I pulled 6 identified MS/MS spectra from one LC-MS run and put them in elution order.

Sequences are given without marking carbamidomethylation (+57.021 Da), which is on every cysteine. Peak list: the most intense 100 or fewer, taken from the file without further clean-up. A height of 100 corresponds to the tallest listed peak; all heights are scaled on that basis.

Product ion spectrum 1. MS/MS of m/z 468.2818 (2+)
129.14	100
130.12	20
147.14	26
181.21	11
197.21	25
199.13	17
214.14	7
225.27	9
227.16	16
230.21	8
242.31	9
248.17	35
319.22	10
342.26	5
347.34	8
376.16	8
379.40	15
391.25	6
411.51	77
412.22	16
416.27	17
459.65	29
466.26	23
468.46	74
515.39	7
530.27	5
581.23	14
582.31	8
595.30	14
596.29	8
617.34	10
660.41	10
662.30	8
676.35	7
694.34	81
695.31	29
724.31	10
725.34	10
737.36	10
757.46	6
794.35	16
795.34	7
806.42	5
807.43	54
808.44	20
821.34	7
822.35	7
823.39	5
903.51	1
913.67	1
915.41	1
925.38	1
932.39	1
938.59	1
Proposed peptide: KIIDFATK
Conf.: 0.99
Lower-ranked matches: none found
Modified residues: none
Monoisotopic mass: 934.5488 Da
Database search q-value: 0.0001
Organism: Danio rerio
Neutral mass: 934.549 Da
Order not shown by the fragments: none
Fragment ions: 129.14: y1-18; 147.14: y1; 214.14: a2; 230.21: y2-18; 248.17: y2; 319.22: y3; 466.26: y4; 581.23: y5; 617.34: b5; 660.41: a6; 676.35: y6-18; 694.34: y6; 695.31: y6 iso1; 807.43: y7; 808.44: y7 iso1

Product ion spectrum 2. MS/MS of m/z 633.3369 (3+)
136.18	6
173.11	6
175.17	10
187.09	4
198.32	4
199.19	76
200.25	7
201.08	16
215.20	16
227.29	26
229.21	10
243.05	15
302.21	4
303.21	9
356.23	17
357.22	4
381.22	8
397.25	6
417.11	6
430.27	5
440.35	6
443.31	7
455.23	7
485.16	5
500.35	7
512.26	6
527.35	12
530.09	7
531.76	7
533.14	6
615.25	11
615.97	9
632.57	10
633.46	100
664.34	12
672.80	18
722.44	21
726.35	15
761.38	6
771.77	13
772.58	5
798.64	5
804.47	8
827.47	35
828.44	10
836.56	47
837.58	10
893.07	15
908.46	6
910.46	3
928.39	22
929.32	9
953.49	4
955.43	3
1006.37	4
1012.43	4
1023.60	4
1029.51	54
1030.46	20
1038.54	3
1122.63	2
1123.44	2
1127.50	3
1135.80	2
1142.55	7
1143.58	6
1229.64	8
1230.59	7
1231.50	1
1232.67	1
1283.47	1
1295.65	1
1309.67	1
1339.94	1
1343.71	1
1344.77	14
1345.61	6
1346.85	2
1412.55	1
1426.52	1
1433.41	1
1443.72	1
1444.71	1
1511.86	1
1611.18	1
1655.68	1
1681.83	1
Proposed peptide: IIEVVDSITTTAQSHQR
Conf.: 0.99
Lower-ranked matches: none found
Modified residues: none
Monoisotopic mass: 1896.9905 Da
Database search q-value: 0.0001
Organism: Danio rerio
Neutral mass: 1896.989 Da
Order not shown by the fragments: A12-Q13
Fragment ions: 175.17: y1; 199.19: a2; 227.29: b2; 303.21: y2; 356.23: b3; 357.22: b3 iso1; 440.35: y3; 455.23: b4; 527.35: y4; 615.25: y11(2+); 672.80: y12(2+); 722.44: y13(2+); 726.35: y6; 771.77: y14(2+); 798.64: b15(2+); 827.47: y7; 828.44: y7 iso1; 836.56: y15(2+); 893.07: y16(2+); 910.46: y8-18; 928.39: y8; 929.32: y8 iso1; 1029.51: y9; 1030.46: y9 iso1; 1142.55: y10; 1143.58: y10 iso1; 1229.64: y11; 1230.59: y11 iso1; 1344.77: y12; 1345.61: y12 iso1; 1443.72: y13; 1444.71: y13 iso1

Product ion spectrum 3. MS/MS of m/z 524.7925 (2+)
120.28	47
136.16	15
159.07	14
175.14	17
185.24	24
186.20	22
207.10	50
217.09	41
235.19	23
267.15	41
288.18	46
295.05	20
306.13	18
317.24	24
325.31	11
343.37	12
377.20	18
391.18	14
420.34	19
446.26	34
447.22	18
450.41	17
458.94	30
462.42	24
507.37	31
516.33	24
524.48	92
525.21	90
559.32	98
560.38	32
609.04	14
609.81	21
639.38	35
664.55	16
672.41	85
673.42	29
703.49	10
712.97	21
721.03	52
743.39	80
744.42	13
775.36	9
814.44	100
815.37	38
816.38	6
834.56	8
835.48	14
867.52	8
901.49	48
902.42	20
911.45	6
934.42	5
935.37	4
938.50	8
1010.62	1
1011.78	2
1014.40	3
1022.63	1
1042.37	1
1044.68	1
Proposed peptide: FSAALLEAAR
Conf.: 0.99
Lower-ranked matches: none found
Modified residues: none
Monoisotopic mass: 1047.5713 Da
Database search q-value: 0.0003
Organism: Danio rerio
Neutral mass: 1047.570 Da
Order not shown by the fragments: none
Fragment ions: 175.14: y1; 207.10: a2; 217.09: b2-18; 235.19: b2; 288.18: b3-18; 306.13: b3; 317.24: y3; 377.20: b4; 446.26: y4; 559.32: y5; 560.38: y5 iso1; 672.41: y6; 673.42: y6 iso1; 743.39: y7; 744.42: y7 iso1; 814.44: y8; 815.37: y8 iso1; 901.49: y9; 902.42: y9 iso1

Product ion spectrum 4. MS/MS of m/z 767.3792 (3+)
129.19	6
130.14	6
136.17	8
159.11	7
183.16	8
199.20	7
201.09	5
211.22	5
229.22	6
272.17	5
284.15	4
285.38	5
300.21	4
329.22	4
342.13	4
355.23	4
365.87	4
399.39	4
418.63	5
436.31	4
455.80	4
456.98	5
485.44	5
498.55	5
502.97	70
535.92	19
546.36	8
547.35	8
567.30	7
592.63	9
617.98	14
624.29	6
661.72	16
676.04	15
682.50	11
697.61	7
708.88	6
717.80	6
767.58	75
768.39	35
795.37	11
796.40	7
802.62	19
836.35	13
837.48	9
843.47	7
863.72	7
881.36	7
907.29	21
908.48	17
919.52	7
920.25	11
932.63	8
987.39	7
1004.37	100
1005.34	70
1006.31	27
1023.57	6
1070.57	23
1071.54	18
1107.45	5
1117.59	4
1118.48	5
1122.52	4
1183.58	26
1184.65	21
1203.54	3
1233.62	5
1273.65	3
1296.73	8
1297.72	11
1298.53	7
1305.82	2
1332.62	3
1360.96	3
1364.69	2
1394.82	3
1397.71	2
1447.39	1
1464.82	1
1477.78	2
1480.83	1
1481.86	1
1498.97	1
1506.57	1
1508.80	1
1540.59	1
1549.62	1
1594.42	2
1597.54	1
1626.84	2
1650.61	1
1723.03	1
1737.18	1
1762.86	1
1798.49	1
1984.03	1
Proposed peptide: TATDPEKVLDLIPACENSGNR
Conf.: 0.90
Lower-ranked matches: none found
Modified residues: only the fixed ones
Monoisotopic mass: 2299.1114 Da
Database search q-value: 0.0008
Organism: Danio rerio
Neutral mass: 2299.116 Da
Order not shown by the fragments: T1-E6, K7-D10, C15-E16, N17-R21
Fragment ions: 272.17: y2-17; 418.63: y7(2+); 502.97: y9(2+); 535.92: b10(2+); 547.35: y5; 592.63: b11(2+); 697.61: b13(2+); 836.35: y7; 843.47: y15(2+); 907.29: y8; 987.39: y9-17; 1004.37: y9; 1005.34: y9 iso1; 1070.57: b10; 1071.54: b10 iso1; 1117.59: y10; 1183.58: b11; 1184.65: b11 iso1; 1296.73: b12; 1464.82: b14

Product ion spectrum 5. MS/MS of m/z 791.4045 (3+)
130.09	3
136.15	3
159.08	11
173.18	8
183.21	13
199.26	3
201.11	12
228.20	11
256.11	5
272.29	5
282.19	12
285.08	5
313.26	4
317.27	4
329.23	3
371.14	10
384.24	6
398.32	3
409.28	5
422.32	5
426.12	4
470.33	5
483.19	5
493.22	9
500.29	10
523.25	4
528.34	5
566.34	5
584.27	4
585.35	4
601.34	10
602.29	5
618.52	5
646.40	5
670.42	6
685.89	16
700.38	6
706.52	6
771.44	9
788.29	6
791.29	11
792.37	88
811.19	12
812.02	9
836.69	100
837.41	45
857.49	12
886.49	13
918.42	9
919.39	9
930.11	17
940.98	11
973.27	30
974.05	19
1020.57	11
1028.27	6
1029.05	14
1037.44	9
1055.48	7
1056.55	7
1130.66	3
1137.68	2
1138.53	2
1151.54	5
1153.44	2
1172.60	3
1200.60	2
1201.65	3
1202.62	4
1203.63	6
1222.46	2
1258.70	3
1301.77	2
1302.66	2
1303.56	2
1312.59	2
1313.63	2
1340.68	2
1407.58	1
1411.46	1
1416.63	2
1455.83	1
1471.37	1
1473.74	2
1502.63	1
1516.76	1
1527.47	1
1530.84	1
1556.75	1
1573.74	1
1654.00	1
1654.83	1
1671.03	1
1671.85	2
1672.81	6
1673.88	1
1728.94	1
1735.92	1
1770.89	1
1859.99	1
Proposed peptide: VTVQSSVPTGDVFHFAVTPNNR
Conf.: 0.99
Lower-ranked matches: none found
Modified residues: none
Monoisotopic mass: 2371.1921 Da
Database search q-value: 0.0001
Organism: Danio rerio
Neutral mass: 2371.192 Da
Order not shown by the fragments: V1-T2, V3-Q4, P8-T9, P19-R22
Fragment ions: 173.18: a2; 183.21: b2-18; 201.11: b2; 282.19: b3-18; 483.19: y4-17; 500.29: y4; 528.34: y9(2+); 601.34: y5; 685.89: y19-18(3+); 700.38: y6; 771.44: y7; 836.69: y15(2+); 837.41: b16(2+); 918.42: y8; 973.27: y18(2+); 1037.44: y19(2+) or y9-18; 1055.48: y9; 1202.62: y10; 1301.77: y11; 1302.66: y11 iso1; 1416.63: y12; 1473.74: y13; 1671.85: y15; 1672.81: b16; 1673.88: b16 iso1; 1770.89: y16

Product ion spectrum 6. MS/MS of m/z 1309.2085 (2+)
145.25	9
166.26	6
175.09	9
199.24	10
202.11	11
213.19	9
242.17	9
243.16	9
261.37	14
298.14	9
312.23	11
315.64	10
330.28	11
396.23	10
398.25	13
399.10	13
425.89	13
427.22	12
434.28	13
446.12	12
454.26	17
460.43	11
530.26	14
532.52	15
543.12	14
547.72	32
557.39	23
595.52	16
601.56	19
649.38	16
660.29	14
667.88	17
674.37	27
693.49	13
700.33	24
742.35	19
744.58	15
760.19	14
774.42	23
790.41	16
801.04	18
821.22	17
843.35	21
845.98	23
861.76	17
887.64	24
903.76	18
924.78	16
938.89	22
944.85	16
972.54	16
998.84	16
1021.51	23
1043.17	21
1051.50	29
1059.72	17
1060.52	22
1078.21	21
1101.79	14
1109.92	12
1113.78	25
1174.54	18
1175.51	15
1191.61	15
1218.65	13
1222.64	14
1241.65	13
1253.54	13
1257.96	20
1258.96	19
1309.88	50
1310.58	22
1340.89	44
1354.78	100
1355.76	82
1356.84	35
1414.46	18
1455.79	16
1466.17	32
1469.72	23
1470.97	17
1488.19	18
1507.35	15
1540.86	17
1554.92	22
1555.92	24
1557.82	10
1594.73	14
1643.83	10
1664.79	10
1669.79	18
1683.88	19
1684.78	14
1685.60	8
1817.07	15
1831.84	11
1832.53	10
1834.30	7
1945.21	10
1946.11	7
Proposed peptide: MVACIVLFEAEPSVALISSLAGALR
Conf.: 0.90
Lower-ranked matches: none found
Modified residues: only the fixed ones
Monoisotopic mass: 2616.4019 Da
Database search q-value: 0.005
Neutral mass: 2616.402 Da
Order not shown by the fragments: M1-V6, L7-F8, A10-E11, S13-L16, S18-L24
Fragment ions: 175.09: y1; 213.19: b2-18; 398.25: y4-18; 434.28: a4; 557.39: b5-18; 674.37: b6; 774.42: y8; 887.64: y9; 972.54: y19(2+); 1257.96: y13; 1258.96: y13 iso1; 1354.78: y14; 1355.76: y14 iso1; 1554.92: y16; 1555.92: y16 iso1; 1683.88: y17; 1684.78: y17 iso1

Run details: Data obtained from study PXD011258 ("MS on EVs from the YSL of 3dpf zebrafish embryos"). The sample is from Danio rerio. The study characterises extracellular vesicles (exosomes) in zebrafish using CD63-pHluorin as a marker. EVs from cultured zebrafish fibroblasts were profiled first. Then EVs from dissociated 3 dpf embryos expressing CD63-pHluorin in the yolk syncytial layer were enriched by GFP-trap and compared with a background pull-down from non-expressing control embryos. Proteolysis: trypsin. Instrument: LTQ Orbitrap, HCD. Fragment masses are of low resolution, good to about 0.5 m/z.